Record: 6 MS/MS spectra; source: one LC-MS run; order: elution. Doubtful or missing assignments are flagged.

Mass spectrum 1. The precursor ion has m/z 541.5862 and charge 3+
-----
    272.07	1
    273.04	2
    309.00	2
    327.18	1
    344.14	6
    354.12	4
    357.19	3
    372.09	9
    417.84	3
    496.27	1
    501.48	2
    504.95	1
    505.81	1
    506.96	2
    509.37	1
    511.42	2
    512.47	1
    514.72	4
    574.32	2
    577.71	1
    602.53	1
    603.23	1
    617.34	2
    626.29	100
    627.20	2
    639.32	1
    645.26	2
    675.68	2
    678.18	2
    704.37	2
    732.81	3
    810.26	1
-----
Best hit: TGGGVPGSSSPHPGTGS[+27.9949]R, probability 10%; TGGGVPGSSS[+27.9949]PHPGTGSR, probability 10%; TGGGVPGSS[+27.9949]SPHPGTGSR, probability 10%; TGGGVPGSSSPHPGT[+27.9949]GSR, probability 5%
Neutral mass: 1621.737 Da
Explained peaks for the leading candidate: 344.14 -> a5 | 354.12 -> b5-18 | 372.09 -> b5 | 417.84 -> y13(3+) | 617.34 -> y13-18(2+) | 626.29 -> y13(2+) | 732.81 -> y16(2+)

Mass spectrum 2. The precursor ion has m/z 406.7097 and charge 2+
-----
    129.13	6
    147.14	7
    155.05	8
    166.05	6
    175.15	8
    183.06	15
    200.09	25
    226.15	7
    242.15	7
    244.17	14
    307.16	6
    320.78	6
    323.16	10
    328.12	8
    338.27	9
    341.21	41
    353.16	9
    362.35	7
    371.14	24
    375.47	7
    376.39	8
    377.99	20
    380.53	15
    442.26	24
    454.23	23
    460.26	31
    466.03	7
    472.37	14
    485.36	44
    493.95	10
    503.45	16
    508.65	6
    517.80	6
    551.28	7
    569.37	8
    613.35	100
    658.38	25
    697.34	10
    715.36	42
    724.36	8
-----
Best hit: PGSETPPK, probability 99%
Matched intensity: 43%; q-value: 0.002; Neutral mass: 811.405 Da
Explained peaks: 129.13 -> y1-18 | 147.14 -> y1 | 155.05 -> b2 | 226.15 -> y2-18 | 242.15 -> b3 | 244.17 -> y2 | 320.78 -> y6-18(2+) | 323.16 -> y3-18 | 341.21 -> y3 | 353.16 -> b4-18 | 371.14 -> b4 | 442.26 -> y4 | 454.23 -> b5-18 | 551.28 -> b6-18 | 569.37 -> b6 | 658.38 -> y6 | 697.34 -> y7-18 | 715.36 -> y7

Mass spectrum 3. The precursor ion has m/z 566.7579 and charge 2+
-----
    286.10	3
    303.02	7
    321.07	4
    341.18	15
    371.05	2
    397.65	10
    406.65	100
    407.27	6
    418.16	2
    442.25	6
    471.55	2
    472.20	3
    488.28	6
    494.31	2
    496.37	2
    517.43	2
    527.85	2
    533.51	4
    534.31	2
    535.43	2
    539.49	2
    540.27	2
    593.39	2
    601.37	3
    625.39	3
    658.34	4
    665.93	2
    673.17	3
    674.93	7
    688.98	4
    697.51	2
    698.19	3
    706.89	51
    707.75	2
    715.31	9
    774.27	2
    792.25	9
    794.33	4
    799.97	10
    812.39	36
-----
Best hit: [+27.9949]-EYPGSETPPK, probability 80%
Neutral mass: 1131.501 Da
Explained peaks: 286.10 -> y5(2+) | 303.02 -> b2-18 | 321.07 -> b2 | 341.18 -> y3 | 397.65 -> y8-18(2+) | 406.65 -> y8(2+) | 418.16 -> b3 | 442.25 -> y4 | 488.28 -> y9(2+) | 658.34 -> y6 | 673.17 -> b6-18 | 715.31 -> y7 | 774.27 -> b7-18 | 792.25 -> b7 | 794.33 -> y8-18 | 812.39 -> y8

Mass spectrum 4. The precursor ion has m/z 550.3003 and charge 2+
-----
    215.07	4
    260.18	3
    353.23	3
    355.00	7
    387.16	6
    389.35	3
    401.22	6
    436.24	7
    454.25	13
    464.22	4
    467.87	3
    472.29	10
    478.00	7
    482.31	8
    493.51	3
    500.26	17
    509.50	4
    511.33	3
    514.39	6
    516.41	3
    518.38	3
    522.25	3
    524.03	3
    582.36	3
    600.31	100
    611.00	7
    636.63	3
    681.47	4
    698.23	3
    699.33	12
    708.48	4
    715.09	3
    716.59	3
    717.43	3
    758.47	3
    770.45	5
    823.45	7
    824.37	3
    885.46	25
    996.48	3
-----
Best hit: LTS[+27.9949]AVPGADIK, probability 90%
Matched intensity: 62%; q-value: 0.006; Neutral mass: 1098.586 Da
Explained peaks: 215.07 -> b2 | 260.18 -> y2 | 401.22 -> b4 | 472.29 -> a5 | 482.31 -> b5-18 | 500.26 -> b5 | 582.36 -> y6-18 | 600.31 -> y6 | 681.47 -> y7-18 | 699.33 -> y7 | 770.45 -> y8 | 885.46 -> y9

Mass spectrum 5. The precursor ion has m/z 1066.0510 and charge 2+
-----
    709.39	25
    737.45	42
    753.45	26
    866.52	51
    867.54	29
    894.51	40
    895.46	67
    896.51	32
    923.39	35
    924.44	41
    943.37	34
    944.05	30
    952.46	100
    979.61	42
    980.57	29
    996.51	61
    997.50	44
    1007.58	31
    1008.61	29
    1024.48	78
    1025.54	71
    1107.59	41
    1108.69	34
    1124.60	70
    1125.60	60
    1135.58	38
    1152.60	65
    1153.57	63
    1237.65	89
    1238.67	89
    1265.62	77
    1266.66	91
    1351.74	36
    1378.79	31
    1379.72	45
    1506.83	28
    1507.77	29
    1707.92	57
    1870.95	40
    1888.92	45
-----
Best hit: LDPVSLQILQTWNTS[+27.9949]YPK, probability 15%; LDPVSLQILQT[+27.9949]WNTSYPK, probability 10%; LDPVSLQILQTWNT[+27.9949]SYPK, probability 10%
Neutral mass: 2130.087 Da
Explained peaks for the leading candidate: 737.45 -> y6 | 753.45 -> b7 | 866.52 -> b8 | 867.54 -> b8+i | 923.39 -> y7 | 979.61 -> b9 | 980.57 -> b9+i | 1024.48 -> y8 | 1107.59 -> b10 | 1108.69 -> b10+i | 1152.60 -> y9 | 1265.62 -> y10 | 1378.79 -> y11 | 1506.83 -> y12 | 1507.77 -> y12+i | 1707.92 -> b15-17 | 1870.95 -> b16-17

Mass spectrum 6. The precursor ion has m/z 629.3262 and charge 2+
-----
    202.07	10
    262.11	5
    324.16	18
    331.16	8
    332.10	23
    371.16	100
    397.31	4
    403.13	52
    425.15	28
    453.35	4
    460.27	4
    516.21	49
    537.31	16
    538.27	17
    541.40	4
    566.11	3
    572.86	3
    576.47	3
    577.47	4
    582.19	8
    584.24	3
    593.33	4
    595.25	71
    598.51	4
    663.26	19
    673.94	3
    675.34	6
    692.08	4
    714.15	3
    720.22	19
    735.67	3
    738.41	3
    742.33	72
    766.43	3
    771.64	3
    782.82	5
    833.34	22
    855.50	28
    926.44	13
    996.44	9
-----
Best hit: [+27.9949]-GVFAIFGLYDK, probability 90%
Matched intensity: 67%; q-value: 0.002; Neutral mass: 1256.638 Da
Explained peaks: 262.11 -> y2 | 332.10 -> b3 | 403.13 -> b4 | 425.15 -> y3 | 516.21 -> b5 | 537.31 -> y9(2+) | 538.27 -> y4 | 595.25 -> y5 | 663.26 -> b6 | 720.22 -> b7 | 742.33 -> y6 | 833.34 -> b8 | 855.50 -> y7 | 926.44 -> y8 | 996.44 -> b9

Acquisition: Organisms in this study: Mus musculus and Rattus norvegicus. The sample: method: Orbitrap Elite, nanoLC-MS/MS, CID top-10, positive; genotype: wild type; treatment: affinity purification with anti-His-tag antibody. Protein digestion was performed with trypsin. Fragmentation technique: CID. The fragment scans are low resolution (about ±0.5 m/z).